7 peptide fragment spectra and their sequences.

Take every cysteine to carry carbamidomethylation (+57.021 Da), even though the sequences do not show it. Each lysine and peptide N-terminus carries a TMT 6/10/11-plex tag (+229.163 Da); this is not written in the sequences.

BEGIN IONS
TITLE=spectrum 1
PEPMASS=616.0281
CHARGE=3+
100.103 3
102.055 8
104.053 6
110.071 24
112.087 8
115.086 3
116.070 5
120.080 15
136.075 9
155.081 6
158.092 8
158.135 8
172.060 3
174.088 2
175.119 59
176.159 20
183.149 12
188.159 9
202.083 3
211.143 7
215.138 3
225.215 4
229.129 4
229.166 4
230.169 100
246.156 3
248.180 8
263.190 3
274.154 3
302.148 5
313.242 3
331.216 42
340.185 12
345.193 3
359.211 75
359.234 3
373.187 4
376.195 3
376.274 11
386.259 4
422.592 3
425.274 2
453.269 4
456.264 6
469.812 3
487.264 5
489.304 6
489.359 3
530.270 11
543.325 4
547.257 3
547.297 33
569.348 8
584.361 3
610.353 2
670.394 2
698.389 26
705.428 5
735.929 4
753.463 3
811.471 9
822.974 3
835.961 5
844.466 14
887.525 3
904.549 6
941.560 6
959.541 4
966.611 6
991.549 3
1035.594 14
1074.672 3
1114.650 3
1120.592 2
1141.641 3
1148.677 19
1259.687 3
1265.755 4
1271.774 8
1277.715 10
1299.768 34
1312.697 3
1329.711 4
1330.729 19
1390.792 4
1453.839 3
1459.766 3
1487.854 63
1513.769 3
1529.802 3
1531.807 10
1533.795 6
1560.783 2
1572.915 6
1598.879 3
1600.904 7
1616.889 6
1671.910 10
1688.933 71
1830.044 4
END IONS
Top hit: EPLEIMKPGFAR, confident, 99%
Chemical formula: C79[13C]8H142N18[15N]2O21S | Organism: Nematostella vectensis
Ion assignments:
102.055 immonium E
104.053 immonium M
112.087 immonium R-NH3
120.080 immonium F
155.081 internal PG
158.092 y1-NH3
175.119 y1
183.149 internal PL-CO
211.143 internal PL
229.129 y2-NH3
230.169 cleaved tag
246.156 y2
274.154 y5++
302.148 internal PGF
331.216 a1
340.185 internal PLE
359.211 b1
373.187 internal PGFA
376.195 y3-NH3
453.269 internal PLEI
456.264 b2
489.304 internal MK
530.270 y5-NH3
547.297 y5
569.348 b3
610.353 prec-NH3+++
670.394 a4
698.389 b4
811.471 b5
887.525 y6-NH3
904.549 y6
941.560 internal PLEIMK
1035.594 y7
1148.677 y8
1271.774 a7
1277.715 y9
1299.768 b7
1390.792 y10
1453.839 b9
1487.854 y11
1572.915 a10
1600.904 b10

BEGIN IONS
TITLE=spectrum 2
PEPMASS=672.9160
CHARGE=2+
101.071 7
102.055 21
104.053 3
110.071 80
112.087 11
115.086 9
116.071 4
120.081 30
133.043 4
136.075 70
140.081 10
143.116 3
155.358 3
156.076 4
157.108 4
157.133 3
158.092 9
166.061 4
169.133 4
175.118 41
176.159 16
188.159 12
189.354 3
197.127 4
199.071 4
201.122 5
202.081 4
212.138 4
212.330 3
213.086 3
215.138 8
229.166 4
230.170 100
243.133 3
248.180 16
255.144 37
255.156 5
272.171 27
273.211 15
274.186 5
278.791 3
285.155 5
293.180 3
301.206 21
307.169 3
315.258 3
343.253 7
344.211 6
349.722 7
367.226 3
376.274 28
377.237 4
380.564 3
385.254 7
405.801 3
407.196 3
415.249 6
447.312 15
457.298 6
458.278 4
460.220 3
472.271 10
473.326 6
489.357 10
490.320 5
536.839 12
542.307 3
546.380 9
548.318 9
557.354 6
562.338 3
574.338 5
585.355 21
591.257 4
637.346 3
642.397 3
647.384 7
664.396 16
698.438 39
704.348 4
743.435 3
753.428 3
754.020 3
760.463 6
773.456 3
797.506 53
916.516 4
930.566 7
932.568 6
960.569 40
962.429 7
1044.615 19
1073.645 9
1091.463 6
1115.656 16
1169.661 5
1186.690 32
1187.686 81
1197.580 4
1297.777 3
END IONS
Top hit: ANGLLVYIPR, confident, 99%
Chemical formula: C60[13C]4H106N15[15N]O15 | Organism: Nematostella vectensis
Ion assignments:
112.087 immonium R-NH3
136.075 immonium Y
157.108 y1-H2O
158.092 y1-NH3
175.118 y1
230.170 cleaved tag
255.144 y2-NH3
272.171 y2
273.211 a1
285.155 internal NGL
301.206 b1
385.254 y3
415.249 b2
472.271 b3
548.318 y4
585.355 b4
647.384 y5
664.396 prec-NH3++
698.438 b5
743.435 y6-NH3
760.463 y6
797.506 b6
930.566 y8
932.568 a7
960.569 b7
1044.615 y9
1073.645 b8

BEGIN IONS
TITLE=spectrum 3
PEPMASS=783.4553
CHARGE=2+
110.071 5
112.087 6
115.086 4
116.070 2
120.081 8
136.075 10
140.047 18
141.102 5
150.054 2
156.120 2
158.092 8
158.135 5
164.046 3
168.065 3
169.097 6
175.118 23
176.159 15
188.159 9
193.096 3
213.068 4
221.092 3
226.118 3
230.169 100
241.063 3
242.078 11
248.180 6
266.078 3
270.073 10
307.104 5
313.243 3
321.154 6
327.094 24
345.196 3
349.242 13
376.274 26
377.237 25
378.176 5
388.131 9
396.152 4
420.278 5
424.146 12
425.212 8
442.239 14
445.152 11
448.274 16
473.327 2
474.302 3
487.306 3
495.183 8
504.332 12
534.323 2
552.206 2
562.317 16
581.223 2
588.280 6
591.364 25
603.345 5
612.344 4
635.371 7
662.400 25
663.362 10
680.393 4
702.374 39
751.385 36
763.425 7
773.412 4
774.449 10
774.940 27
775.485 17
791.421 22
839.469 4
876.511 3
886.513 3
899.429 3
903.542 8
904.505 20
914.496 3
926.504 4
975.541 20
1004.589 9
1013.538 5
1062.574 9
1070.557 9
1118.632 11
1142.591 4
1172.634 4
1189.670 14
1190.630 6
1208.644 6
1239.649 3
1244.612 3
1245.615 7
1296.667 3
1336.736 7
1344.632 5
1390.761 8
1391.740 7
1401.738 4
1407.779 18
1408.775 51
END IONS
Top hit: FANTQLASQK, confident, 99%
Chemical formula: C64[13C]8H118N16[15N]2O20 | Organism: Nematostella vectensis
Ion assignments:
120.081 immonium F
230.169 cleaved tag
349.242 a1
376.274 y1
377.237 b1
420.278 a2
448.274 b2
487.306 y2-NH3
504.332 y2
534.323 a3
562.317 b3
591.364 y3
635.371 a4
662.400 y4
663.362 b4
763.425 a5
773.412 b5-H2O
774.449 prec-H2O++
774.940 prec-NH3++
775.485 y5
791.421 b5
876.511 a6
903.542 y6
904.505 b6
975.541 b7
1004.589 y7
1062.574 b8
1118.632 y8
1189.670 y9
1190.630 b9

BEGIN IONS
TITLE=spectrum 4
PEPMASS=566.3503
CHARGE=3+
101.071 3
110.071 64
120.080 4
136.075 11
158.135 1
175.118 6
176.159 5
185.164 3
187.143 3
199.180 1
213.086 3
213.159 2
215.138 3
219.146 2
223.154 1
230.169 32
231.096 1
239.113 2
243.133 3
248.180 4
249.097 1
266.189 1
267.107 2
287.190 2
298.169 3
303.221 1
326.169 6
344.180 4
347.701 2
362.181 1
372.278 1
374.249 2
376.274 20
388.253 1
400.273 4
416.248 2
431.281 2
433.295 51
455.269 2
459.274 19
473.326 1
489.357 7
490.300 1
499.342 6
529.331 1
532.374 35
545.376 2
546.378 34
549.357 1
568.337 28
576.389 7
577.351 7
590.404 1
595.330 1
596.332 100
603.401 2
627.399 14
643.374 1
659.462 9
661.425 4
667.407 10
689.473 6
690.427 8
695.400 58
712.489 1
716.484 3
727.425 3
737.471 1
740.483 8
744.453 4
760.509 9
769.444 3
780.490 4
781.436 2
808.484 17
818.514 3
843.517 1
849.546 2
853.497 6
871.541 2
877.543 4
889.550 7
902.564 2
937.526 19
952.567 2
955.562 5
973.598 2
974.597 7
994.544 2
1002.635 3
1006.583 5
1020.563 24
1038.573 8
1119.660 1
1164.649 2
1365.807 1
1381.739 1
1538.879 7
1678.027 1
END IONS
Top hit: TQHVIETLIGK, confident, 99%
Chemical formula: C71[13C]8H135N17[15N]2O21
Ion assignments:
101.071 immonium Q
110.071 immonium H
185.164 internal VI-CO
187.143 internal TL-CO
213.086 internal ET-H2O
213.159 internal VI
215.138 internal TL
230.169 cleaved tag
231.096 internal ET
243.133 internal IE
303.221 a1
326.169 internal IET-H2O
344.180 internal IET
376.274 y1
431.281 a2
433.295 y2
459.274 b2
546.378 y3
568.337 a3
596.332 b3
659.462 y4
667.407 a4
695.400 b4
760.509 y5
780.490 a5
808.484 b5
871.541 y6-H2O
889.550 y6
937.526 b6
1002.635 y7
1020.563 b7-H2O
1038.573 b7

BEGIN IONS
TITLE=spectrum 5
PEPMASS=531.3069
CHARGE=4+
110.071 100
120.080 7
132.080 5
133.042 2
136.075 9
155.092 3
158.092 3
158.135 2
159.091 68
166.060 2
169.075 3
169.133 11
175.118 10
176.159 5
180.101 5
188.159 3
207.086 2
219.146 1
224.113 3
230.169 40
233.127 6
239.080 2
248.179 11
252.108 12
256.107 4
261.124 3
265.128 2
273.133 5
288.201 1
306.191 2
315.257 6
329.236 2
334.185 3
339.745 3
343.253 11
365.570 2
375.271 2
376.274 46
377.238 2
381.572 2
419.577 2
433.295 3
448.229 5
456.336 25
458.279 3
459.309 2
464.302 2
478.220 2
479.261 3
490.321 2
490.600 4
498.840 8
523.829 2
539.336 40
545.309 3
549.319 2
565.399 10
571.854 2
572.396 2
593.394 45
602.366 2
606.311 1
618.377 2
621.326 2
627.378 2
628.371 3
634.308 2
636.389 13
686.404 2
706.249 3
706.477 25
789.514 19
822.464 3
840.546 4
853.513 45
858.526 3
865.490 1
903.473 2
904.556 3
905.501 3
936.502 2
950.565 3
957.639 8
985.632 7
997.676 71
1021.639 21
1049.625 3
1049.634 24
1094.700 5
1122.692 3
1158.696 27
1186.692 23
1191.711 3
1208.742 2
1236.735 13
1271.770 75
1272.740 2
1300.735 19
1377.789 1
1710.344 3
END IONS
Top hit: LLHLM(+15.99)PVHNWPYK, confident, 99%
Chemical formula: C96[13C]8H158N22[15N]2O21S | Organism: Nematostella vectensis
Ion assignments:
110.071 immonium H
136.075 immonium Y
159.091 immonium W
224.113 internal HN-CO
230.169 cleaved tag
252.108 internal HN
261.124 internal LM(+15.99)
315.257 a1
334.185 internal PVH
343.253 b1
376.274 y1
448.229 internal PVHN
456.336 b2
539.336 y2
565.399 a3
593.394 b3
618.377 y3-H2O
634.308 internal PVHNW
636.389 y3
706.477 b4
789.514 b5-CH4SO
822.464 y4
853.513 b5
936.502 y5
950.565 b6
985.632 b7-CH4SO
1021.639 a7
1049.634 b7
1122.692 b8-CH4SO
1158.696 a8
1186.692 b8
1236.735 b9-CH4SO
1272.740 a9
1300.735 b9

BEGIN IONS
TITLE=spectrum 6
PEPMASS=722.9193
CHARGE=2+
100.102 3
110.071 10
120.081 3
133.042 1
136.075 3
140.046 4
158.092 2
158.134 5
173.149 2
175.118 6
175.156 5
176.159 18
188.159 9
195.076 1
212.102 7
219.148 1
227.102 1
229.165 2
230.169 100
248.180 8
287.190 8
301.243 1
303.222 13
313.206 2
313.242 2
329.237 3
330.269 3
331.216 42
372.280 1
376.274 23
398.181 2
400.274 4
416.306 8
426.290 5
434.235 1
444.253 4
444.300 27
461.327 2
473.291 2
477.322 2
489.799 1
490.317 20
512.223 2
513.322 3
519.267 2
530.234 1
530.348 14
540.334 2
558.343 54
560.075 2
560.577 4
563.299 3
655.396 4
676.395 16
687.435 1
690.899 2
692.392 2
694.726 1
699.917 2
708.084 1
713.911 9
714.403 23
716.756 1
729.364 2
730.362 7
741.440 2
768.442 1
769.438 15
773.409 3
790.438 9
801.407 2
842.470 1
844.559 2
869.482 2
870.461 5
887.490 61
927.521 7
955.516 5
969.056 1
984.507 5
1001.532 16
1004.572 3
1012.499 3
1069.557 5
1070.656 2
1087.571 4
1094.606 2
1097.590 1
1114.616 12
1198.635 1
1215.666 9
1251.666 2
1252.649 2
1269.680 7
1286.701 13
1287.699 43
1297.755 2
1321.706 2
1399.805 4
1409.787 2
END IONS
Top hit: TLNPNWNK, confident, 99%
Chemical formula: C60[13C]8H107N15[15N]2O17 | Organism: Nematostella vectensis
Ion assignments:
212.102 internal NP
230.169 cleaved tag
303.222 a1
331.216 b1
376.274 y1
398.181 internal PNW
416.306 a2
426.290 b2-H2O
444.253 y5++
444.300 b2
473.291 y2-NH3
490.317 y2
512.223 internal NPNW
530.348 a3
540.334 b3-H2O
558.343 b3
655.396 b4
676.395 y3
713.911 prec-H2O++
714.403 prec-NH3++
741.440 a5
769.438 b5
773.409 y4-NH3
790.438 y4
870.461 y5-NH3
887.490 y5
927.521 a6
955.516 b6
984.507 y6-NH3
1001.532 y6
1069.557 b7
1097.590 y7-NH3
1114.616 y7

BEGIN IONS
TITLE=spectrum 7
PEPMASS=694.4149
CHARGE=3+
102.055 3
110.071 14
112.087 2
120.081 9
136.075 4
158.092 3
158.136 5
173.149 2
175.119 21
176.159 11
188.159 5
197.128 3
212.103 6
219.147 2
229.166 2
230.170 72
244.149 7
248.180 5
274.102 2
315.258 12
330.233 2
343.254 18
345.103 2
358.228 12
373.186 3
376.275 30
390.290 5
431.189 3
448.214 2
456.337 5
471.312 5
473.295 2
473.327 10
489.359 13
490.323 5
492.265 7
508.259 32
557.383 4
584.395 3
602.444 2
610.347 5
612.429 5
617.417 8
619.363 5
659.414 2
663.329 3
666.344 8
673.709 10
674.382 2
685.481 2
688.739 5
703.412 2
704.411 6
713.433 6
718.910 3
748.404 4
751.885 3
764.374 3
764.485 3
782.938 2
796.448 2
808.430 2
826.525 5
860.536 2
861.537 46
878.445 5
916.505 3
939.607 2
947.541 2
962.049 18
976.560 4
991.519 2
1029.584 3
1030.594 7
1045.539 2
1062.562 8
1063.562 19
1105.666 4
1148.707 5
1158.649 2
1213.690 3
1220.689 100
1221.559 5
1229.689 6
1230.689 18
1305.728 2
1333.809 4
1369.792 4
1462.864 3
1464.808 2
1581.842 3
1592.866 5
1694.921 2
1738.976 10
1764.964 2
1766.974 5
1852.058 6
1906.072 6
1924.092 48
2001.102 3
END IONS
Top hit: IFEEKDPFQLK, confident, 99%
Chemical formula: C90[13C]12H160N17[15N]3O25 | Organism: Nematostella vectensis
Ion assignments:
102.055 immonium E
120.081 immonium F
230.170 cleaved tag
315.258 a1
343.254 b1
373.186 internal PFQ
376.275 y1
489.359 y2
490.323 b2
617.417 y3
619.363 b3
688.739 prec-NH3+++
748.404 b4
764.485 y4
796.448 y9++
861.537 y5
976.560 y6
1105.666 b5
1220.689 b6
1333.809 y7
1462.864 y8
1464.808 b8
1592.866 b9
1738.976 y10

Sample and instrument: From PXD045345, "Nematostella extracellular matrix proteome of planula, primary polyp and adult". Species sampled: Nematostella vectensis. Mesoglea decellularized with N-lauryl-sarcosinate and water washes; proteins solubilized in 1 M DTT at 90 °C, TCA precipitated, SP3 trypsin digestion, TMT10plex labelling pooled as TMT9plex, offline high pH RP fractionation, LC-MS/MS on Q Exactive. Digest: trypsin. Data acquired on Q Exactive.